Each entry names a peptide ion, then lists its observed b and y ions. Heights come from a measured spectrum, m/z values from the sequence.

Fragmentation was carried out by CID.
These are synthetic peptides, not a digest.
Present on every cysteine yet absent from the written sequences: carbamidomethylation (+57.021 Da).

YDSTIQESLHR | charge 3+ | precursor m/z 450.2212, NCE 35
156.593 (1%) y2++; 175.119 (1%) y1; 213.135 (1%) y3++;
256.651 (1%) y4++; 279.098 (16%) b2; 312.178 (3%) y2;
321.172 (1%) y5++; 366.130 (2%) b3; 425.262 (2%) y3;
441.743 (9%) y7++; 467.177 (1%) b4; 492.267 (7%) y8++;
512.294 (3%) y4; 535.783 (100%) y9++; 580.261 (1%) b5;
587.772 (1%) b10++; 593.297 (39%) y10++; 641.337 (4%) y5;
708.320 (1%) b6; 769.395 (2%) y6; 837.362 (1%) b7;
882.479 (1%) y7; 924.395 (1%) b8; 1037.479 (1%) b9

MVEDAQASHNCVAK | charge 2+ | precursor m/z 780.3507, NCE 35
218.150 (1%) y2; 231.116 (4%) b2; 317.218 (4%) y3;
360.159 (6%) b3; 408.195 (2%) y7++; 475.186 (16%) b4;
477.249 (14%) y4; 485.208 (1%) b9++; 507.743 (3%) y9++;
543.261 (37%) y10++; 546.223 (13%) b5; 591.292 (39%) y5;
600.775 (43%) y11++; 622.245 (11%) b11++; 665.296 (80%) y12++;
671.779 (4%) b12++; 674.281 (12%) b6; 714.830 (13%) y13++;
728.351 (49%) y6; 745.319 (22%) b7; 815.383 (100%) y7;
832.351 (5%) b8; 886.420 (95%) y8; 969.409 (19%) b9;
1014.479 (44%) y9; 1083.452 (14%) b10; 1085.516 (39%) y10;
1200.543 (17%) y11; 1243.483 (9%) b11; 1329.585 (18%) y12;
1342.551 (30%) b12; 1413.589 (28%) b13; 1428.654 (1%) y13

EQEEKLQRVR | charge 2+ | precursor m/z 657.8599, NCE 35
274.187 (9%) y2; 387.151 (8%) b3; 400.267 (75%) y6++;
443.219 (2%) b7++; 464.788 (73%) y7++; 516.194 (5%) b4;
521.270 (9%) b8++; 529.309 (17%) y8++; 558.347 (13%) y4;
570.804 (11%) b9++; 593.339 (100%) y9++; 671.431 (10%) y5;
757.373 (8%) b6; 799.526 (9%) y6; 928.569 (2%) y7;
1041.532 (20%) b8; 1057.611 (4%) y8; 1140.601 (47%) b9;
1185.670 (2%) y9

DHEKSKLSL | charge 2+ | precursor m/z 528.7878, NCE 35
219.134 (9%) y2; 253.093 (23%) b2; 274.176 (1%) y5++;
299.135 (1%) b5++; 332.218 (2%) y3; 338.224 (1%) y6++;
363.182 (2%) b6++; 382.136 (13%) b3; 402.745 (1%) y7++;
419.725 (13%) b7++; 460.313 (3%) y4; 463.241 (28%) b8++;
471.274 (100%) y8++; 547.345 (7%) y5; 597.263 (1%) b5;
675.440 (16%) y6; 725.358 (6%) b6; 804.483 (22%) y7;
838.442 (7%) b7; 925.474 (1%) b8; 941.541 (1%) y8

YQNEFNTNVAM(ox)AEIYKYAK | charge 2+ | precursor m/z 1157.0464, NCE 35
381.213 (25%) y3; 406.172 (7%) b3; 509.308 (21%) y4;
535.215 (13%) b4; 602.308 (2%) y10++; 672.372 (43%) y5;
682.283 (14%) b5; 759.387 (5%) y13++; 785.456 (40%) y6;
796.326 (10%) b6; 816.409 (6%) y14++; 889.943 (8%) y15++;
897.374 (13%) b7; 914.498 (28%) y7; 954.464 (19%) y16++;
985.535 (41%) y8; 1011.485 (100%) y17++; 1048.475 (7%) b17++;
1075.515 (35%) y18++; 1110.485 (23%) b9; 1132.571 (27%) y9;
1181.522 (5%) b10; 1203.608 (68%) y10; 1302.676 (23%) y11;
1328.558 (4%) b11; 1399.595 (9%) b12; 1416.719 (33%) y12;
1517.767 (33%) y13; 1528.637 (10%) b13; 1631.810 (31%) y14;
1641.721 (6%) b14; 1778.878 (19%) y15; 1804.785 (7%) b15;
1907.921 (3%) y16; 1932.880 (6%) b16

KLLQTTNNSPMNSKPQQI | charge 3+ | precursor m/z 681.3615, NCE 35
242.168 (5%) b4++; 242.186 (5%) b2; 260.160 (5%) y2;
307.187 (1%) y5++; 343.216 (3%) b6++; 350.703 (1%) y6++;
355.270 (8%) b3; 388.219 (1%) y3; 400.237 (1%) b7++;
457.259 (6%) b8++; 473.245 (3%) y8++; 483.329 (13%) b4;
485.272 (29%) y4; 500.775 (39%) b9++; 521.771 (100%) y9++;
549.301 (5%) b10++; 565.287 (12%) y10++; 584.377 (5%) b5;
613.367 (16%) y5; 614.821 (13%) b11++; 622.309 (11%) y11++;
671.843 (17%) b12++; 679.330 (1%) y12++; 685.424 (2%) b6;
700.399 (15%) y6; 715.359 (16%) b13++; 729.854 (3%) y13++;
779.406 (47%) b14++; 780.378 (26%) y14++; 799.467 (7%) b7;
814.442 (27%) y7; 844.407 (12%) y15++; 891.962 (33%) b16++;
900.949 (4%) y16++; 913.510 (12%) b8; 945.482 (7%) y8;
955.991 (43%) b17++; 957.491 (9%) y17++; 1000.542 (50%) b9;
1042.535 (37%) y9; 1129.567 (1%) y10; 1228.635 (3%) b11;
1243.610 (1%) y11; 1342.678 (1%) b12; 1429.710 (1%) b13;
1557.805 (1%) b14; 1559.748 (1%) y14

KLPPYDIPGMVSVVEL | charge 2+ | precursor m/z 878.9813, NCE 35
261.145 (2%) y2; 339.239 (1%) b3; 360.213 (8%) y3;
436.292 (1%) b4; 459.281 (2%) y4; 491.274 (1%) b9++;
546.313 (6%) y5; 556.794 (1%) b10++; 599.355 (3%) b5;
606.328 (3%) b11++; 645.382 (4%) y6; 649.844 (5%) b12++;
699.378 (37%) b13++; 714.382 (12%) b6; 748.913 (94%) b14++;
776.422 (1%) y7; 813.434 (100%) b15++; 827.466 (69%) b7;
833.444 (2%) y8; 924.519 (3%) b8; 930.496 (62%) y9;
981.540 (2%) b9; 1043.581 (9%) y10; 1112.581 (13%) b10;
1158.608 (2%) y11; 1211.649 (36%) b11; 1298.681 (8%) b12;
1321.671 (1%) y12; 1397.750 (36%) b13; 1418.724 (2%) y13;
1496.818 (24%) b14; 1515.776 (23%) y14; 1625.861 (1%) b15;
1628.860 (1%) y15

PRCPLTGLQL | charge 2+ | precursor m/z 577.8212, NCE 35
254.161 (10%) b2; 260.160 (13%) y2; 363.192 (1%) b6++;
373.245 (4%) y3; 391.703 (4%) b7++; 414.192 (8%) b3;
430.266 (4%) y4; 448.245 (15%) b8++; 511.245 (8%) b4;
512.274 (100%) b9++; 529.295 (2%) y9++; 531.314 (12%) y5;
624.329 (26%) b5; 644.398 (1%) y6; 725.376 (26%) b6;
741.451 (8%) y7; 782.398 (11%) b7; 895.482 (58%) b8;
901.481 (10%) y8; 1023.540 (3%) b9; 1057.582 (1%) y9